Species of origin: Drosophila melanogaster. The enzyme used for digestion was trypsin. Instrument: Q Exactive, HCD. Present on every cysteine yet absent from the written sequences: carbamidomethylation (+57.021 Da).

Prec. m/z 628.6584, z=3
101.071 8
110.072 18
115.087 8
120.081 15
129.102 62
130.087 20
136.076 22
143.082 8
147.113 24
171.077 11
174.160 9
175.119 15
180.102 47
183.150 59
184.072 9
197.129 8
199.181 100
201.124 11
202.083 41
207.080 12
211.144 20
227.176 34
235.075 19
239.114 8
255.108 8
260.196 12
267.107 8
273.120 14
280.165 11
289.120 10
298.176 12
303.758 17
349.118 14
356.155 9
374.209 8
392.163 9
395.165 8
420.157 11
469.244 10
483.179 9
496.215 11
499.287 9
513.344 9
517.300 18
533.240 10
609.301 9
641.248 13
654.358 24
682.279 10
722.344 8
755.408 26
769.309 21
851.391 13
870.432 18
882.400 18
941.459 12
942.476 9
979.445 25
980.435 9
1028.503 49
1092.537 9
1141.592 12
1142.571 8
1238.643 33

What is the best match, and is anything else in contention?
IIM[+15.9949]SGGAPLSADTHEQIK
Assignment confidence: very strong
Runners-up: nothing close

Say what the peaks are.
{"199.181": "a2", "129.102": "y1-H2O", "1028.503": "y9", "202.083": "internal SGG", "227.176": "b2", "1238.643": "y11", "755.408": "y6", "654.358": "y5", "147.113": "y1", "130.087": "y1-NH3", "110.072": "imm(H)", "517.300": "y4", "870.432": "y7", "349.118": "internal M[+15.9949]SGG", "273.120": "internal SGGA", "941.459": "y8", "1141.592": "y10", "298.176": "internal PLS", "260.196": "y2", "496.215": "internal THEQ", "280.165": "internal PLS-H2O", "942.476": "precursor(2+)", "184.072": "internal SGG-H2O", "499.287": "y4-H2O", "101.071": "imm(Q)", "374.209": "b3", "395.165": "internal HEQ"}